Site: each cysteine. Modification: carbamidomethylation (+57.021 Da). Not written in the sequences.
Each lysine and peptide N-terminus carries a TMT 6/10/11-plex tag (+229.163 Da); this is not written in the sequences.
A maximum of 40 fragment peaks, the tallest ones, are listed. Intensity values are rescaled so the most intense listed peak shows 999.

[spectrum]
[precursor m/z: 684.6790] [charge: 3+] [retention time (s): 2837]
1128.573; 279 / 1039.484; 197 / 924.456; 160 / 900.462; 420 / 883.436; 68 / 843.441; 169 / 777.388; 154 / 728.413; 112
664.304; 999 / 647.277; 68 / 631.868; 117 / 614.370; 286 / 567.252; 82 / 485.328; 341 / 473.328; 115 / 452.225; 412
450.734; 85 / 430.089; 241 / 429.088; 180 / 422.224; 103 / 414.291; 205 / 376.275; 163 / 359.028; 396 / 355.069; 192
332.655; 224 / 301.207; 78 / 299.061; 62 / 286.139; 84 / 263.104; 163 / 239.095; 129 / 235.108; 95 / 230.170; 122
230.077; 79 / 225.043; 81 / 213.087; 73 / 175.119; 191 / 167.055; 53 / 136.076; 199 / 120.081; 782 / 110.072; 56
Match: ALAENDGLDFLPDYNR, probability 99%
PTMs: only the fixed ones; Molecular formula: C88[13C]4H139N22[15N]O30; Precursor mass error: -0.5 ppm; Share of listed intensity explained: 75%; Observed mass: 2051.015 Da
Annotation:
Imm-F: 120.081
Imm-Y: 136.076
y1: 175.119
PD internal: 213.087
ND internal: 230.077
whole tag: 230.170
DF-28 internal: 235.108
DF internal: 263.104
DGL internal: 286.139
b1: 301.207
y5^2: 332.655
b2: 414.291
y3: 452.225
b3: 485.328
y4: 567.252
b4: 614.370
y5-17: 647.277
y5: 664.304
b5: 728.413
y6: 777.388
b6: 843.441
b7-17: 883.436
b7: 900.462
y7: 924.456
y8: 1039.484
b9: 1128.573

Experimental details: The material is from Oceanidesulfovibrio marinus. Experimental condition: run type: fraction series; strain: CS1; material: cells. Enzyme used for proteolysis: trypsin. Setup: Q Exactive Plus, HCD.